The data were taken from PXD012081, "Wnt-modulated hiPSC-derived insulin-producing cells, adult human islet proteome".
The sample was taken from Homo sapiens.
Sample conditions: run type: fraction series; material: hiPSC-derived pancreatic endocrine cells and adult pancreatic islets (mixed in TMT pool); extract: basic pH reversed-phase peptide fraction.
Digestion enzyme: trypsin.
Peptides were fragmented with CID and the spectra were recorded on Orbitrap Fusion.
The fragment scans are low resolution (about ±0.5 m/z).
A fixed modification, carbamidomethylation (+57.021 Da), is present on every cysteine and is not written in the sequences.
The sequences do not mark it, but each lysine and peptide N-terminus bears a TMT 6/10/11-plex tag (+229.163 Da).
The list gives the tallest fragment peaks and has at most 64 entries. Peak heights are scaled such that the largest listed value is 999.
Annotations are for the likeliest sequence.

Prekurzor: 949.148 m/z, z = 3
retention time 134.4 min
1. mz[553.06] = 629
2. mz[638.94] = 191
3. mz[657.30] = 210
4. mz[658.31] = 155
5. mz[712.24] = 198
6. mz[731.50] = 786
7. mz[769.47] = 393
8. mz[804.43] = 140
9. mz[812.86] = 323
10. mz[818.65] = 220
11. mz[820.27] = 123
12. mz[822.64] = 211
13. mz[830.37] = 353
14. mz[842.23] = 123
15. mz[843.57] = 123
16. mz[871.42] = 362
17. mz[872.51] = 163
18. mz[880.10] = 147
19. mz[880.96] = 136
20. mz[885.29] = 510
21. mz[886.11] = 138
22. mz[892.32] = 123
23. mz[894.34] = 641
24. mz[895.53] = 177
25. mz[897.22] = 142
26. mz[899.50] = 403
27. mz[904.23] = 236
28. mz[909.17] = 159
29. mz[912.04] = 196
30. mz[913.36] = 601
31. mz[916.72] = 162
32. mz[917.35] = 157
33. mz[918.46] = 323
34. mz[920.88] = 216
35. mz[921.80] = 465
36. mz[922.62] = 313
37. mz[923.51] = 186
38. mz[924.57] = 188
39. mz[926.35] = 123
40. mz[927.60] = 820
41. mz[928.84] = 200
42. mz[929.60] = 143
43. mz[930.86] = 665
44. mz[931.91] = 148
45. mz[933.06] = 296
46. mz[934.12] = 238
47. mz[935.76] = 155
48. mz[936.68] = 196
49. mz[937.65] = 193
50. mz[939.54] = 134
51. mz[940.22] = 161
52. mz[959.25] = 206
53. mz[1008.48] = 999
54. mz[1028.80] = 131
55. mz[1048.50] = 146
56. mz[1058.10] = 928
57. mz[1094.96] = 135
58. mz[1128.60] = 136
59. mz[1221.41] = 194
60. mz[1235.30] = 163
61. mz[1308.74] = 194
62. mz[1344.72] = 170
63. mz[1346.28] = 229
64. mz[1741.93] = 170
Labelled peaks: 731.50: y6; 830.37: y7; 959.25: y8; 1221.41: y10; 1308.74: y11; 1741.93: y15; 871.42: y15++; 553.06: b5++; 638.94: b7++; 769.47: b9++; 812.86: b10++; 894.34: b11++; 1008.48: b13++; 1058.10: b14++; 843.57: b3-NH3; 712.24: y12++ or b8++
Best hit: LCKEDTAFNSYVEVPIGCER [almost certain, 99%]
Elemental formula: C118[13C]8H199N29[15N]2O39S2 | Cleavages seen: 8 of 19 | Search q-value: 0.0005 | From protein: Plexin-A4 (PLXNA4, Q9HCM2) | Location: 283-302 | Species: Homo sapiens | Observed mass: 2844.422 Da | Residues the ladder does not order: L1-D5, T6-A7, F8-N9, P15-R20